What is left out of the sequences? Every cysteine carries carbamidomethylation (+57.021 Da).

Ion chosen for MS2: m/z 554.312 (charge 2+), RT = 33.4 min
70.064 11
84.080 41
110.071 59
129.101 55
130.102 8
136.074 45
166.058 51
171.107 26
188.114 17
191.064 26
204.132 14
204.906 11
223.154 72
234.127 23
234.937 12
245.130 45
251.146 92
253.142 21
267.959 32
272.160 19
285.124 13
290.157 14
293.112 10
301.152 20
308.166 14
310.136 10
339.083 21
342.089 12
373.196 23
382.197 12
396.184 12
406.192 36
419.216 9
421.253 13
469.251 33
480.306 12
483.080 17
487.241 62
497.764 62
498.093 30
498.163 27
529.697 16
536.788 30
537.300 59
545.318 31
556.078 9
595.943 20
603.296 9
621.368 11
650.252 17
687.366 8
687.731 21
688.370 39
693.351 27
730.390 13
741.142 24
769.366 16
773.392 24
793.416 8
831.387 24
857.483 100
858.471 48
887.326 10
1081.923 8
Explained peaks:
204.132  y2 +GK
487.241  y5 +PAD
687.366  y7 +TV
857.483  y9 +GL
497.764  y10++ +H
251.146  b2 +IH
308.166  b3 +G
421.253  b4 +L
621.368  b6 +TV
129.101  y1-H2O
301.152  y3-H2O
290.157  b3-H2O
223.154  a2
272.160  GLT internal
70.064  imm P
84.080  imm K-NH3
110.071  imm H
Match: IHGLTVPADGK
Match confidence: high
Also possible: none found
Chemical formula: C49H82N14O15; Calculated mass: 1106.6084 Da; Explained intensity: 39%; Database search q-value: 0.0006; Observed mass: 1106.609 Da; Stretches of unproven order: T5-V6, P7-D9, G10-K11

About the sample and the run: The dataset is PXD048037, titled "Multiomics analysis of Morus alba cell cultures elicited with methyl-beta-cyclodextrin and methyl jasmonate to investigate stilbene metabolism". Sample source (organism): Morus alba. Experimental condition: material: suspension culture cells; extract: total protein, phenol extraction, tryptic digest. Peptides were produced with trypsin as the protease. Data were collected with CID fragmentation on 6550 iFunnel Q-TOF LC/MS.